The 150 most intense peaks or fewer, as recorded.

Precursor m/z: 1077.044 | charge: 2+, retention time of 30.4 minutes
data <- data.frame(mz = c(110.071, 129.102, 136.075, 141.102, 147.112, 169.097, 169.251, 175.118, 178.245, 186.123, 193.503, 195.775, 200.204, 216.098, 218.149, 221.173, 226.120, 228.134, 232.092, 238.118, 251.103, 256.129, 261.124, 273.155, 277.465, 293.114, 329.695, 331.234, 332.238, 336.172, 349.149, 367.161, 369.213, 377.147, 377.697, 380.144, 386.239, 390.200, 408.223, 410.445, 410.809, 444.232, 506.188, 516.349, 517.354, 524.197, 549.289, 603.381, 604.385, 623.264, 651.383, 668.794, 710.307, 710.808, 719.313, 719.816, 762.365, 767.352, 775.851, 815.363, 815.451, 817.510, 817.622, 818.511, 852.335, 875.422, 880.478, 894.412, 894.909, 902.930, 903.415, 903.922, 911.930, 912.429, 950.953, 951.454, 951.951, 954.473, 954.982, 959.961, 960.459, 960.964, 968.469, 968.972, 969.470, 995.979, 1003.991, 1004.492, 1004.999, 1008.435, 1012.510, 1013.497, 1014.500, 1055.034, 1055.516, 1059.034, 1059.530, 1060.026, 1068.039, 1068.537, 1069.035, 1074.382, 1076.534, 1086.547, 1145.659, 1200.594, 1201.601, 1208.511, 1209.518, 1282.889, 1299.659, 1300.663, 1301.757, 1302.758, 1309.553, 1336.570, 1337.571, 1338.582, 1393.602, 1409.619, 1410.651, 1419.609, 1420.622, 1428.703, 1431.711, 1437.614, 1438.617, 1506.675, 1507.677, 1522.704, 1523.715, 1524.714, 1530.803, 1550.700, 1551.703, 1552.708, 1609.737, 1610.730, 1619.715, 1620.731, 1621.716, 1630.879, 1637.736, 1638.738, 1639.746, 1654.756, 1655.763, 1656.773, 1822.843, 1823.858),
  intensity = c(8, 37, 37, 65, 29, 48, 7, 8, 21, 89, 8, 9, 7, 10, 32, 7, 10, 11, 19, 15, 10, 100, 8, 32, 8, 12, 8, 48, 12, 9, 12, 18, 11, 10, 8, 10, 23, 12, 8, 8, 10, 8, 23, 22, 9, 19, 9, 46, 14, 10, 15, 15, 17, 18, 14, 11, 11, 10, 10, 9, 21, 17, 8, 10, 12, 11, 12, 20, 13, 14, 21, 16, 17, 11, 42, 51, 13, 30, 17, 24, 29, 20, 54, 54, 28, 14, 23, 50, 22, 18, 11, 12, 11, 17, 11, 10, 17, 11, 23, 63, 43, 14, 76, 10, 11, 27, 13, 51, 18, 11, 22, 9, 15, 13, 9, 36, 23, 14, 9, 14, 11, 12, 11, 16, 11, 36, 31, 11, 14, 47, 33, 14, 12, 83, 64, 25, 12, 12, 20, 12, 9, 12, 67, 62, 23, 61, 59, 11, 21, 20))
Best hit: SGSYEVNDRAEQTLSK[+57.0215]IAK [fairly confident]
Modifications: carbamidomethylation on K16
Calculated monoisotopic mass: 2152.0760 Da
Precursor neutral mass: 2152.073 Da
Order not fixed by the main ion series: S1-S3, Y4-E5, N7-D8, A10-E11
Matched peaks:
m/z 1550.700: b14
m/z 1637.736: b15
m/z 1551.703: b14 M+1
m/z 1068.537: p-17^2
m/z 1638.738: b15 M+1
m/z 968.469: b17^2
m/z 968.972: b17^2 M+1
m/z 1208.511: b11
m/z 1004.492: b18^2 M+1
m/z 331.234: y3
m/z 1522.704: a14
m/z 603.381: y5
m/z 1069.035: p-17^2 M+1
m/z 129.102: y1-18
m/z 136.075: Y immonium
m/z 1437.614: b13
m/z 1336.570: b12
m/z 1523.715: a14 M+1
m/z 273.155: internal-SK[+57.0215]
m/z 218.149: y2
m/z 1438.617: b13 M+1
m/z 147.112: y1
m/z 960.459: b17-17^2 M+1
m/z 969.470: b17^2 M+2
m/z 1552.708: b14 M+2
m/z 959.961: b17-17^2
m/z 506.188: b5-18
m/z 1068.039: p-18^2
m/z 386.239: internal-LSK[+57.0215]
m/z 1003.991: b18^2
m/z 1639.746: b15 M+2
m/z 1337.571: b12 M+1
m/z 1004.999: b18^2 M+2
m/z 516.349: y4
m/z 903.415: b16-17^2
m/z 1822.843: b16
m/z 815.451: y14^2
m/z 1619.715: b15-18
m/z 960.964: b17-17^2 M+2
m/z 1823.858: b16 M+1
m/z 524.197: b5
m/z 232.092: b3
m/z 1209.518: b11 M+1
m/z 1008.435: b9
m/z 710.808: b13-17^2
m/z 817.510: y7
m/z 911.930: b16^2
m/z 710.307: b13-18^2
m/z 903.922: b16-17^2 M+1
m/z 651.383: y11^2
m/z 668.794: b12^2
m/z 1301.757: y11
m/z 604.385: y5 M+1
m/z 1338.582: b12 M+2
m/z 902.930: b16-18^2
m/z 1409.619: a13
m/z 1524.714: a14 M+2
m/z 719.313: b13^2
m/z 1302.758: y11 M+1
m/z 1609.737: a15
m/z 852.335: b8
m/z 1530.803: y13
m/z 1620.731: b15-18 M+1
m/z 1419.609: b13-18
m/z 293.114: internal-YE
m/z 332.238: y3 M+1
m/z 1610.730: a15 M+1
m/z 912.429: b16^2 M+1
m/z 719.816: b13^2 M+1
m/z 1420.622: b13-18 M+1
m/z 1145.659: y10
m/z 767.352: b14-17^2
m/z 623.264: b6
m/z 775.851: b14^2
m/z 377.147: b4-18
m/z 380.144: internal-SYE
m/z 818.511: y7 M+1
m/z 251.103: internal-SY
m/z 517.354: y4 M+1

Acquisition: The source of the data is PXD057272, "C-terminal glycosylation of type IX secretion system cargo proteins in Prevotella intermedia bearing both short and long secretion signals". Sample organism: Prevotella intermedia ATCC 25611 = DSM 20706. Sample details: strain: ATCC 25611; medium: brain-heart infusion and tryptic soy broth with hemin, vitamin K and cysteine; time: 24 h growth. The digesting enzyme was trypsin. MS used: Orbitrap Fusion Lumos.